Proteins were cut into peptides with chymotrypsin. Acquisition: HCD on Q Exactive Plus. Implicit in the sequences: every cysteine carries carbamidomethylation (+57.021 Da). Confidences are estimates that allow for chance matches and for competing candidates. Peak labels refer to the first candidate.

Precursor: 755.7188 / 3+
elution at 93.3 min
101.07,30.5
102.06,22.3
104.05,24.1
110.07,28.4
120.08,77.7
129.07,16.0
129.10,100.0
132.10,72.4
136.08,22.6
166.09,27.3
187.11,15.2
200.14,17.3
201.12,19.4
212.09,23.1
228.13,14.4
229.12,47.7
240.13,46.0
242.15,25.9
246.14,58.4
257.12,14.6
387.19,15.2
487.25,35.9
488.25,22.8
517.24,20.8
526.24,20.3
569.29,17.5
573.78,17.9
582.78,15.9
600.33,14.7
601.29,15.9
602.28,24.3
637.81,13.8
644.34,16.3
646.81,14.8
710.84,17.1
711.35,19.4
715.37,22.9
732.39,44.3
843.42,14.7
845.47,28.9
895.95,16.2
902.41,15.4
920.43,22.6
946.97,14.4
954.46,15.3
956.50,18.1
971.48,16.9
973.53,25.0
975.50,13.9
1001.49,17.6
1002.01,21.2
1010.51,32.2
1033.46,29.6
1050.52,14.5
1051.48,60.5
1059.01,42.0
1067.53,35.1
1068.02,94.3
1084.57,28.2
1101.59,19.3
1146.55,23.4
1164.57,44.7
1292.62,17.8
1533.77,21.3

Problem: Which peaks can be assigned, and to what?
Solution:
132.10  y1
246.14  y2
732.39  y7
845.47  y8
973.53  y9
1101.59  y10
387.19  b3
920.43  b7
1051.48  b8
526.24  b8++
1164.57  b9
582.78  b9++
1292.62  b10
646.81  b10++
710.84  b11++
1533.77  b12
895.95  b14++
1010.51  b17++
1067.53  b18++
228.13  y2-H2O
229.12  y2-NH3
715.37  y7-NH3
956.50  y9-NH3
1084.57  y10-NH3
240.13  b2-H2O
644.34  b5-H2O
1033.46  b8-H2O
517.24  b8-H2O++
1146.55  b9-H2O
573.78  b9-H2O++
637.81  b10-H2O++
1059.01  b18-NH3++
102.06  a1
129.07  int. GA
242.15  int. IQ
257.12  int. QQ
101.07  Q immonium
104.05  M immonium
120.08  F immonium

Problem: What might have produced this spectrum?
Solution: EKEKFEEMIQQIKETGANL
ID confidence: secure

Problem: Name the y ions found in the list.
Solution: y1, y2, y7, y8, y9 and y10.

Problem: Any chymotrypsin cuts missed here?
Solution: Yes, 1: after F5.

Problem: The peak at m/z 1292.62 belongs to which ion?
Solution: For m/z 1292.62, the assignment is b10: the first 10 residues (EKEKFEEMIQ), charge 1+.

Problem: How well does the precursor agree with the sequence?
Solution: The deviation from the calculated m/z of 755.7192 is -0.6 ppm.